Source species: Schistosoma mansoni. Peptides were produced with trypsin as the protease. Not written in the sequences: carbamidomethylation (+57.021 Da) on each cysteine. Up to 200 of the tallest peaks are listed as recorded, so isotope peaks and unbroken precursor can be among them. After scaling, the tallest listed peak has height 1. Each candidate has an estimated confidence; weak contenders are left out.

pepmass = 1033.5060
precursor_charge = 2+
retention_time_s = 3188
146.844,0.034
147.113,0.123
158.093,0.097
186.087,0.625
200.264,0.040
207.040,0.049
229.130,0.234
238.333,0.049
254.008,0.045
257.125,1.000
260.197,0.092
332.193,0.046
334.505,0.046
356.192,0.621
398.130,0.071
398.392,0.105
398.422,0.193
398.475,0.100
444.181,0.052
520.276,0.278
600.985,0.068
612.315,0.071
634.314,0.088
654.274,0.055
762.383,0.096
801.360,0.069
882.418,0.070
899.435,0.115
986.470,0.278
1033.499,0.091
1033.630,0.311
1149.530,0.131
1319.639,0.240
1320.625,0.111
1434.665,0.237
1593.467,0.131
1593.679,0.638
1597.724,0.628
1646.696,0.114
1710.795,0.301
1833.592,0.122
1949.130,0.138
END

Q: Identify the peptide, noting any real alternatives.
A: NAAVIYDGLYSHQNPFEK - very high, 99%

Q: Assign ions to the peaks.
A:
- y1, 147.113
- a2, 158.093
- b2, 186.087
- a3, 229.130
- b3, 257.125
- b4, 356.192
- y4, 520.276
- y5, 634.314
- y6, 762.383
- y7-NH3, 882.418
- y7, 899.435
- y8, 986.470
- p²⁺, 1033.499
- y9, 1149.530
- y11, 1319.639
- y12, 1434.665
- y13, 1597.724

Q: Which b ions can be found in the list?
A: b2, b3 and b4.

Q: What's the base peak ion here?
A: m/z 257.125 is due to b3, that is, the first 3 residues (NAA), charge 1+.

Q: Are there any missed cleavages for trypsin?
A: Missed cleavages: none.

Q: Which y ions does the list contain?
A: y1, y4, y5, y6, y7, y8, y9, y11, y12 and y13.